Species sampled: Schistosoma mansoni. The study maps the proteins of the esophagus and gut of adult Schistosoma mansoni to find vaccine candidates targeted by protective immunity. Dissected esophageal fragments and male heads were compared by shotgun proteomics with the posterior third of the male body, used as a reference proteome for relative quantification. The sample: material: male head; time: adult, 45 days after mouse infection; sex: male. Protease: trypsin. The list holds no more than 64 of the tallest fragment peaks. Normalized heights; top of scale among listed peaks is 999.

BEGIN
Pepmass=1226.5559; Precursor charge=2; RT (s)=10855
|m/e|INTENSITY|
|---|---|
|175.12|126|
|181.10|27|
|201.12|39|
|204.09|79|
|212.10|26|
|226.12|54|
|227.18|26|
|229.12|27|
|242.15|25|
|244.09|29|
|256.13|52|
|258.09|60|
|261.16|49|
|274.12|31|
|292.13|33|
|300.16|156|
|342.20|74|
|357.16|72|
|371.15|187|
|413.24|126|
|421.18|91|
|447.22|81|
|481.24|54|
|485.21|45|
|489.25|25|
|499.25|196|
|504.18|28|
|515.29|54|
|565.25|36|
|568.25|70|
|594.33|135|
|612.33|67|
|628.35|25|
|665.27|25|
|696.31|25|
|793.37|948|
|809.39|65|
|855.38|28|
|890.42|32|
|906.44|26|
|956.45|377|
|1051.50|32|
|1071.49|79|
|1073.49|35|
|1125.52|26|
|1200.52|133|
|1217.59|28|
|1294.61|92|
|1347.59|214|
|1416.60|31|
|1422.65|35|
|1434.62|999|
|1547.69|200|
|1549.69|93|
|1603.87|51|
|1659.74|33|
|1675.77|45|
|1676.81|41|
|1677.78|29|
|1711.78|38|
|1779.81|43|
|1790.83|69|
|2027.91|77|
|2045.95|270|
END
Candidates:
- YQDPGTDKISFEDFMLC[Carbamidomethyl]MVR - confident, 99%
Modifications: carbamidomethylation on C17
Precursor mass error: +2.6 ppm
Intensity explained: 50%
Cleavages seen: 12 of 19
Measured neutral mass: 2451.097 Da
Stretches of unproven order: Y1-Q2, P4-T6, D7-K8, M15-L16, C17-V19
Marked peaks: 175.12 y1, 201.12 int. IS, 244.09 int. QD, 256.13 int. PGT, 274.12 b2-H2O, 292.13 b2, 371.15 int. DPGT, 499.25 int. PGTDK, 565.25 y4, 612.33 int. PGTDKI, 809.39 y6, 956.45 y7, 1071.49 y8, 1200.52 y9, 1347.59 y10, 1416.60 y11-H2O, 1434.62 y11, 1547.69 y12, 1790.83 y14, 2045.95 y17